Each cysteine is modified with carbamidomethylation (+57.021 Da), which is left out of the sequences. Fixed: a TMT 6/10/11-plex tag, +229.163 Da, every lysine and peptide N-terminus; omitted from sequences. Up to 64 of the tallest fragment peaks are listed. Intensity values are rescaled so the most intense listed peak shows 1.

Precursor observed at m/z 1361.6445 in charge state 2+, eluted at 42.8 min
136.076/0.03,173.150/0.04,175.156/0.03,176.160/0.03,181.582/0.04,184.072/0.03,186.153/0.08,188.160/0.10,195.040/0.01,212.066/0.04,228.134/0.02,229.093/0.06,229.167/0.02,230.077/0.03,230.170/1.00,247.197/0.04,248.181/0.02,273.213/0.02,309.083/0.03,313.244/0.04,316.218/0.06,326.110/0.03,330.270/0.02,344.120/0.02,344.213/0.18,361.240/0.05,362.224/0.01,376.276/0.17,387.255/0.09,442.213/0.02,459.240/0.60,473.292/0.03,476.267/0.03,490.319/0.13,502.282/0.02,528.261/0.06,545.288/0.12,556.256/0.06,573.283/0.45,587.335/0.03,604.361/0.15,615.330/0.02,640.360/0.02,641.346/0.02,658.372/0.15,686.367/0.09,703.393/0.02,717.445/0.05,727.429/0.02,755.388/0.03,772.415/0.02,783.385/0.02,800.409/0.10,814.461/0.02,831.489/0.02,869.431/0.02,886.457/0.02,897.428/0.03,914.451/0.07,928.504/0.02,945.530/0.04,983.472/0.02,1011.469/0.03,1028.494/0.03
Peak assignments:
230.170	cleaved tag
459.240	b2
573.283	b3
344.213	b1
376.276	y1
658.372	a4
604.361	y3
490.319	y2
545.288	a3
800.409	b5
686.367	b4
914.451	b6
316.218	a1
556.256	b3-NH3
229.093	int NN
717.445	y4
945.530	y6
473.292	y2-NH3
587.335	y3-NH3
230.077	int DN
1028.494	b7
897.428	b6-NH3
1011.469	b7-NH3
136.076	imm Y
831.489	y5
783.385	y11++
772.415	a5
928.504	y6-NH3
344.120	int DNN
442.213	b2-NH3
228.134	int NI
886.457	a6
814.461	y5-NH3
ID: NDNINNNENNNYDNNINNK (near certain)
PTMs: only the fixed ones | Calculated mass: 2721.2745 Da | Precursor error: -0.0 ppm | Bond coverage: 14 of 18 | Protein: Uncharacterized protein (PF3D7_1021700, Q8IJI6)

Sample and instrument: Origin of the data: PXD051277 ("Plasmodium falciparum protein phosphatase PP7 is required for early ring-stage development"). Sample: Plasmodium falciparum 3D7. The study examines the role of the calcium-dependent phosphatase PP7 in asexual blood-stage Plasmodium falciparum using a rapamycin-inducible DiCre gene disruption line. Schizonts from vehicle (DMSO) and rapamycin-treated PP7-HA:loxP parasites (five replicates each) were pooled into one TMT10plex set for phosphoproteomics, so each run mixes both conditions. The peptides come from proteins digested with trypsin. Mass spectrometer: Orbitrap Eclipse. Fragmentation method: HCD.